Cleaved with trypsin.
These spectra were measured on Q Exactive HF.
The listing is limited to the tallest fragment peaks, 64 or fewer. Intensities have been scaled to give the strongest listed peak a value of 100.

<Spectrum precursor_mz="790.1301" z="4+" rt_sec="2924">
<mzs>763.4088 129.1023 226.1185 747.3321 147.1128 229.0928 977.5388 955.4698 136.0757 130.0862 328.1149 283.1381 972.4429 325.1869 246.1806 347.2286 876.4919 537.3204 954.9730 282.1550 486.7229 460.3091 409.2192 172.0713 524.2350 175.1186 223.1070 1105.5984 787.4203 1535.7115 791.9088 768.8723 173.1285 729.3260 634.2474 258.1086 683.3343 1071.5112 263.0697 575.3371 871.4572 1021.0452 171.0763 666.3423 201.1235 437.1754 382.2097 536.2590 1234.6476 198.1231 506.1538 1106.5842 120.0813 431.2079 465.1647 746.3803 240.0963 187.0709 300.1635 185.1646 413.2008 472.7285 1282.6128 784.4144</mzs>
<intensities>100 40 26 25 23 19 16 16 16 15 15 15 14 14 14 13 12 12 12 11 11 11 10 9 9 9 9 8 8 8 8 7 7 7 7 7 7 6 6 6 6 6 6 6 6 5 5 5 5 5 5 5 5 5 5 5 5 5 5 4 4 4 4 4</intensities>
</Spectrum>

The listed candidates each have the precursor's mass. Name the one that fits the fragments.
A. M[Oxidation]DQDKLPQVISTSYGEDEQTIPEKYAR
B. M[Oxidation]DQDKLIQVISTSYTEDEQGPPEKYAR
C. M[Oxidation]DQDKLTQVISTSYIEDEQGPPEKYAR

A fits best. Matched b and y ions by option: 16 for A, 9 for B and 9 for C.

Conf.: 0.99
Fragment assignments: [(136.0757, "imm Y"), (173.1285, "int(IS-CO)"), (175.1186, "y1"), (187.0709, "int(GE)"), (198.1231, "int(PQ-CO)"), (201.1235, "int(IS)"), (226.1185, "int(PQ)"), (240.0963, "int(EQ-H2O)"), (258.1086, "int(EQ)"), (263.0697, "b2"), (325.1869, "int(PQV)"), (382.2097, "y6^2+"), (409.2192, "y3"), (486.7229, "b8^2+"), (506.1538, "b4"), (536.2590, "b9^2+"), (634.2474, "b5"), (683.3343, "b6-CH4SO"), (729.3260, "b6-H2O"), (746.3803, "y6-NH3"), (747.3321, "b6"), (763.4088, "y6"), (876.4919, "y7"), (972.4429, "b8"), (977.5388, "y8"), (1071.5112, "b9"), (1105.5984, "y9"), (1234.6476, "y10")]